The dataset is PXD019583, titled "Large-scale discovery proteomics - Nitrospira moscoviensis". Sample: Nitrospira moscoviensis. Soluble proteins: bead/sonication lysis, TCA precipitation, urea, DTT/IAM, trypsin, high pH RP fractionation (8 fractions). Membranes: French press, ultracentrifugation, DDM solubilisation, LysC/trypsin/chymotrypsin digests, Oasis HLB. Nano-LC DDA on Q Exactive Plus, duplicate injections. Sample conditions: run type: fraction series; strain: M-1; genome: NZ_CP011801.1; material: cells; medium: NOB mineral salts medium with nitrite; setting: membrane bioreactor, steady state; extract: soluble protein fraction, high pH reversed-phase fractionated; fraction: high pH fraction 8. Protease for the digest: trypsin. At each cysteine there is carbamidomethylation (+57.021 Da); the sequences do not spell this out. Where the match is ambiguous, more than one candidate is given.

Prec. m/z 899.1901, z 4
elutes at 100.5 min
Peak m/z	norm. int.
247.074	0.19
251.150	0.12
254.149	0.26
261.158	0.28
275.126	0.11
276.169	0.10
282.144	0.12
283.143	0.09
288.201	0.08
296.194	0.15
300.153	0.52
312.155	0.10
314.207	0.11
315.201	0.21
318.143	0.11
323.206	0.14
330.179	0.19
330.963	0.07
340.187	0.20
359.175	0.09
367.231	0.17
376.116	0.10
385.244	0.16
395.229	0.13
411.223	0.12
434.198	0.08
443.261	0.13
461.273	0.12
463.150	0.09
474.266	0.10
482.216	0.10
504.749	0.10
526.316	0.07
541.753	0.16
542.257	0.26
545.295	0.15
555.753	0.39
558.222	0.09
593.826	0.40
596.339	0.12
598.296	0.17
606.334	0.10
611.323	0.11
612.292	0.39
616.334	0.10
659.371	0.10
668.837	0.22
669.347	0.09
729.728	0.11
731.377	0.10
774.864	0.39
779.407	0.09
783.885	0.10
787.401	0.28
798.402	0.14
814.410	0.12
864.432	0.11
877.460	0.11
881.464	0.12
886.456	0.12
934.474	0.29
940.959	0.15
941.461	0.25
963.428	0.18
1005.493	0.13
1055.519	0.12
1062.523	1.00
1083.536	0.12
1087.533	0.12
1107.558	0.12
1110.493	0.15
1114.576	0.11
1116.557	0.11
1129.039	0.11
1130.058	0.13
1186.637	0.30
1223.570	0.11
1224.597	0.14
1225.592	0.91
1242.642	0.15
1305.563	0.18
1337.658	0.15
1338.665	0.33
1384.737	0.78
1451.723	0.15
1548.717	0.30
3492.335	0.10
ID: DMESLIHHFIIFTQGFKPPKGETYCATEAPK via the M+1 peak
Probability correct: 0.90
Mods: only the fixed ones | Monoisotopic mass: 3591.7530 Da | Bond coverage: 13 of 30 | Source protein: NADH-quinone oxidoreductase, subunits C and D (nuoCD, A0A0K2G8R0) | Location: 494-524 | Species: Nitrospira moscoviensis | Neutral mass: 3592.731 Da (M+1 peak) | Order not shown by the fragments: D1-M2, L5-H8, T13-Q14, G15-K17, P18-C25, T27-E28, A29-K31
Annotation: y3 at 315.20, y5 at 545.30, y6 at 616.33, y14 at 1548.72, y14^2+ at 774.86, y17^2+ at 940.96, y19^2+ at 1055.52, y20^2+ at 1129.04, y23^3+ at 877.46, b2 at 247.07, b3 at 376.12, b4 at 463.15, b8 at 963.43, b8^2+ at 482.22, b9 at 1110.49, b9^2+ at 555.75, b10 at 1223.57, b10^2+ at 612.29, b11^2+ at 668.84, y6-NH3^2+ at 300.15, b5-H2O at 558.22, b13-H2O^2+ at 783.89, b18-H2O^2+ at 1062.52, int(SLI-H2O) at 296.19, int(SLI) at 314.21, int(KPP) at 323.21, y17^2+ 13C at 941.46